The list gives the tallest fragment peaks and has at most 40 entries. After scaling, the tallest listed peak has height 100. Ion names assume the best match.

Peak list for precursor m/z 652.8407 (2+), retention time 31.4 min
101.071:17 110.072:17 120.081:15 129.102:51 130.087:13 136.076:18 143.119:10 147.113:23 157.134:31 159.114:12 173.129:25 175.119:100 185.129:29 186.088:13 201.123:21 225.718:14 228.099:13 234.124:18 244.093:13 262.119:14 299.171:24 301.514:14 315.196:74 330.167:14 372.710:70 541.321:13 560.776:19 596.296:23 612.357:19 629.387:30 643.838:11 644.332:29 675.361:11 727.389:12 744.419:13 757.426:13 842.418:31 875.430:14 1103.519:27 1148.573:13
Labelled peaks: y1 +R 175.119, y5 629.387, y5++ 315.196, y6 +D 744.419, y6++ 372.710, y9++ +NFD 560.776, y10++ +A 596.296, b2 +LA 185.129, b3 +N 299.171, y4-NH3 541.321, y5-NH3 612.357, y6-NH3 727.389, y7-NH3 842.418, y9-NH3 1103.519, a2 157.134, precursor-H2O++ 643.838, precursor-NH3++ 644.332, internal AN 186.088, internal NF-CO 234.124, internal NF 262.119, imm. F 120.081
Potential peptides:
#1 LANFDDANLRR, confident
Modifications: none; Cleavages seen: 6 of 10; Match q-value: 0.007; Protein's organism: Streptomyces peucetius; Measured neutral mass: 1303.667 Da; Residues whose order the peaks leave open: F4-D5, A7-R10

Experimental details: The material is from Streptomyces peucetius subsp. caesius. The industrial Streptomyces peucetius strain G001 was engineered with aclarubicin and rhodomycin pathway genes and a dnrS deletion to produce N,N-dimethylated anthracyclines. Label-free quantitative proteomics of the engineered strain MAG304, grown in E1 medium and harvested after 2, 3 or 4 days, was used to check whether the P450 DoxA is abundant enough. The digestion used trypsin. The spectra come from Q Exactive HF, and fragmentation was by HCD.